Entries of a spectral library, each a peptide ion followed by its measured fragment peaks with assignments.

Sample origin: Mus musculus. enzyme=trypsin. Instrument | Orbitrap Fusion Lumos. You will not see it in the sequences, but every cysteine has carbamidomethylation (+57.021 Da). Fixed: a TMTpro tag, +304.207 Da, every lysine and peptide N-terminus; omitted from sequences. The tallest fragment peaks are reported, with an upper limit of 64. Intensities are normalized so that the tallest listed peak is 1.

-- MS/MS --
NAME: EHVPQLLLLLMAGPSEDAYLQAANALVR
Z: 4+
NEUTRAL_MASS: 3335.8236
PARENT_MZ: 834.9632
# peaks
136.075 : 0.09 (immonium Y)
155.081 : 0.02 (internal GP)
157.097 : 0.02 (internal PS-CO)
167.081 : 0.02 (internal PS-H2O)
175.119 : 0.08 (y1)
185.092 : 0.02 (internal PS)
224.103 : 0.02
226.118 : 0.07 (internal PQ)
242.149 : 0.02 (internal QL)
257.124 : 0.02 (internal AAN)
274.187 : 0.04 (y2)
296.124 : 0.03 (internal PSE-H2O)
314.134 : 0.02 (internal PSE)
339.202 : 0.10 (internal PQL)
387.271 : 0.03 (y3)
411.151 : 0.02
424.291 : 0.02
429.161 : 0.10 (internal PSED)
439.193 : 0.03
451.320 : 0.04
452.286 : 0.06 (internal PQLL)
458.308 : 0.04 (y4)
468.172 : 0.03
486.182 : 0.05
500.198 : 0.03 (internal PSEDA)
539.208 : 0.02
543.320 : 0.02 (a2)
555.325 : 0.02 (y5-NH3)
557.220 : 0.04
565.370 : 0.04 (internal PQLLL)
571.315 : 0.16 (b2)
572.351 : 0.08 (y5)
642.389 : 0.05 (a3)
643.388 : 0.19 (y6)
670.383 : 0.47 (b3)
678.454 : 0.03 (internal PQLLLL)
714.424 : 0.28 (y7)
722.408 : 0.02
767.437 : 0.02 (b4)
824.473 : 0.04
825.457 : 0.07 (y8-NH3)
842.482 : 0.37 (y8)
867.503 : 0.07 (a5)
895.494 : 0.31 (b5)
955.566 : 0.27 (y9)
980.584 : 0.10 (a6)
1008.579 : 0.59 (b6)
1093.668 : 0.13 (a7)
1118.629 : 0.18 (y10)
1121.662 : 0.88 (b7)
1189.665 : 0.09 (y11)
1206.751 : 0.07 (a8)
1234.746 : 1.00 (b8)
1304.692 : 0.07 (y12)
1319.836 : 0.06 (a9)
1347.830 : 0.64 (b9)
1432.920 : 0.02 (a10)
1433.731 : 0.03 (y13)
1460.914 : 0.24 (b10)
1520.765 : 0.02 (y14)
1591.952 : 0.05 (b11)
1617.820 : 0.02 (y15)
1662.990 : 0.03 (b12)
1720.008 : 0.03 (b13)
Est. probability: 99%

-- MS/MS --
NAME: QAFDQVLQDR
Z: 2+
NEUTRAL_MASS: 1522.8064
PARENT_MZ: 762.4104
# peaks
110.071 : 0.11
115.086 : 0.06
116.070 : 0.05
120.080 : 0.07 (immonium F)
136.075 : 0.06
158.092 : 0.07 (y1-NH3)
175.119 : 0.43 (y1)
185.164 : 0.04
187.107 : 0.08
197.128 : 0.05
199.071 : 0.05
217.081 : 0.07
226.118 : 0.06
230.170 : 0.29
232.176 : 0.06
240.097 : 0.05
244.092 : 0.14
305.214 : 0.39 (tag ion)
309.155 : 0.08
323.224 : 0.08
384.151 : 0.04
388.287 : 0.06
390.303 : 0.17
391.160 : 0.04 (internal FDQ)
404.280 : 0.12
418.298 : 0.43
433.272 : 0.13 (b1)
436.254 : 0.15
451.319 : 0.13
462.196 : 0.04 (internal AFDQ)
504.309 : 0.12 (b2)
517.366 : 0.25
519.291 : 0.05
520.303 : 0.09
531.287 : 0.04 (y4)
537.302 : 0.27
548.371 : 0.06
561.265 : 0.06
575.278 : 0.05
619.369 : 0.06
630.450 : 0.07
636.369 : 0.34
651.377 : 0.05 (b3)
690.408 : 0.11
705.418 : 0.07
740.403 : 0.06 (y6-H2O)
741.386 : 0.07 (y6-NH3)
745.477 : 0.04
750.411 : 0.27
758.413 : 0.40 (y6)
766.404 : 0.11 (b4)
804.451 : 0.11
879.454 : 0.07
880.457 : 0.11
891.484 : 0.15
894.460 : 0.12 (b5)
949.476 : 0.06
967.484 : 0.05
993.529 : 0.05 (b6)
1091.544 : 0.08 (y9)
1095.526 : 0.10
1294.646 : 0.05
1350.664 : 0.13
1367.684 : 1.00
Est. probability: 99%